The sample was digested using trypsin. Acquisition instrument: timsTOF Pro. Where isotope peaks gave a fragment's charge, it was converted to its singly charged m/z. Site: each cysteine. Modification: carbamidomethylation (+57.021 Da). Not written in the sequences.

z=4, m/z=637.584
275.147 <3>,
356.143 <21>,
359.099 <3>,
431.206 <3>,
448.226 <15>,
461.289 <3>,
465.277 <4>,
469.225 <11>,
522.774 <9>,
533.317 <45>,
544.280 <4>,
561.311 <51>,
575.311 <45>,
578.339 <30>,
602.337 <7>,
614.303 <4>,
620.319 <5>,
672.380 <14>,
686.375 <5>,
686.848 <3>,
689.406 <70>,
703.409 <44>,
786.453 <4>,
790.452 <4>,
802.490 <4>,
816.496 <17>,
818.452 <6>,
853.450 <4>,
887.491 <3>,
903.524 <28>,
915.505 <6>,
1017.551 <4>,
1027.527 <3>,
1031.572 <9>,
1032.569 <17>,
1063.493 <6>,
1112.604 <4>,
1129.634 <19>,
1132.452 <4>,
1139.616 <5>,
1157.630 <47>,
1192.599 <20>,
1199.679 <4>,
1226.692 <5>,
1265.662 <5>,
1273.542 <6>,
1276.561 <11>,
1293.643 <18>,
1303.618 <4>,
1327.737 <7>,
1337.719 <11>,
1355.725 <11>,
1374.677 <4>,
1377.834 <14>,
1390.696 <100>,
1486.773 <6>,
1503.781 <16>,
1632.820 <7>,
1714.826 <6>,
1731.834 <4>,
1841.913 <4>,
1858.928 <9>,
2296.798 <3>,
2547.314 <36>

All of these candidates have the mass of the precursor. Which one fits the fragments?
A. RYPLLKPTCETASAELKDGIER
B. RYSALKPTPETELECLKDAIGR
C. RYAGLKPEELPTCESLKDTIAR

Selected: C, RYAGLKPEELPTCESLKDTIAR. The b and y ions that match come to 1 for A, 3 for B and 21 for C.

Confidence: near certain, 99%
Interpreted peaks: PEE internal (356.143), b4-NH3 (431.206), b4 (448.226), PEEL internal (469.225), b9++ (522.774), a5 (533.317), b5-NH3 (544.280), b5 (561.311), y5 (575.311), y16+++ (620.319), b6-NH3 (672.380), y6-NH3 (686.375), y12-H2O++ (686.848), b6 (689.406), y6 (703.409), b7 (786.453), y7 (816.496), y8 (903.524), b8 (915.505), b9-NH3 (1027.527), y9 (1032.569), a10 (1129.634), b10-H2O (1139.616), b10 (1157.630), y10 (1192.599), y11 (1293.643), a12 (1327.737), b12-H2O (1337.719), b12 (1355.725), y12 (1390.696), y13-NH3 (1486.773), y13 (1503.781), y14 (1632.820), b15-NH3 (1714.826), b15 (1731.834), y16-NH3 (1841.913), y16 (1858.928), parent (2547.314)